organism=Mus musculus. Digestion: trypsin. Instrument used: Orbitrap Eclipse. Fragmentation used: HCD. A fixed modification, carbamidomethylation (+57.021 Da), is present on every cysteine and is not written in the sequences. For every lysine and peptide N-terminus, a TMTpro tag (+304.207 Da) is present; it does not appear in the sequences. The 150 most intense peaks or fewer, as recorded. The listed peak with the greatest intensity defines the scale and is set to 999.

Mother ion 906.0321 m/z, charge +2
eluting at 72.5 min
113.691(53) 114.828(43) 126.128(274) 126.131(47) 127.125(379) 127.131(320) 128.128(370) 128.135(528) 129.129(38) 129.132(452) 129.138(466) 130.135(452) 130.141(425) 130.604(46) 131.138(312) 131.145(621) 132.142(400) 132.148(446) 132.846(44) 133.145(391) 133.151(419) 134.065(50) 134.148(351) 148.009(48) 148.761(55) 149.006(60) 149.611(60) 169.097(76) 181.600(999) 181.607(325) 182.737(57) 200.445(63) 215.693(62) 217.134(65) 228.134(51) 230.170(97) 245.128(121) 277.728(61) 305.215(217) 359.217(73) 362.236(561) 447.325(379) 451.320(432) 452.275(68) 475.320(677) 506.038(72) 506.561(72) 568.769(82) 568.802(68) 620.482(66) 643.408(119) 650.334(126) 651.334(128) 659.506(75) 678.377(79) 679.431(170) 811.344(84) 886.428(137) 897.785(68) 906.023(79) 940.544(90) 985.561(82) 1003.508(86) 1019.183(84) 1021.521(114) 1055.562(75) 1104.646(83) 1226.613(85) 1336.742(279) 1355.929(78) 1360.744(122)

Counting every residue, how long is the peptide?
Peptide length = 11 residues.

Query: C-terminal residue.
Residue: lysine (K).

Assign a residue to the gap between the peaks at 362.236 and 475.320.
A difference of 113.084 is observed; it matches leucine or isoleucine (L/I), residue mass 113.084.

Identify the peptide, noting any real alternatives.
GIPALDNFLDK
Assignment confidence: 99%

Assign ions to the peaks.
y1+ (451.32) | y3+ (679.43) | y5+ (940.54) | y6+ (1055.56) | y9+ (1336.74) | b1+ (362.24) | b2+ (475.32) | b4+ (643.41) | b7+ (985.56) | b10+ (1360.74) | a2+ (447.33) | internal PA (169.10) | intact tag (305.22) | tag reporter (126.13) | tag reporter (126.13) | tag reporter (127.13) | tag reporter (127.13) | tag reporter (128.13) | tag reporter (128.14) | tag reporter (129.13) | tag reporter (129.13) | tag reporter (129.14) | tag reporter (130.14) | tag reporter (130.14) | tag reporter (131.14) | tag reporter (131.15) | tag reporter (132.14) | tag reporter (132.15) | tag reporter (133.15) | tag reporter (133.15) | tag reporter (134.15)

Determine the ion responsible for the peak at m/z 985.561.
m/z 985.561, ion b7+, the first 7 residues (GIPALDN), charge 1+.

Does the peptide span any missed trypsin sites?
No, none.

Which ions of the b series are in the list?
b1, b2, b4, b7 and b10.

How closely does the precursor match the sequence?
By calculation the m/z is 906.0316, which means an error of +0.6 ppm.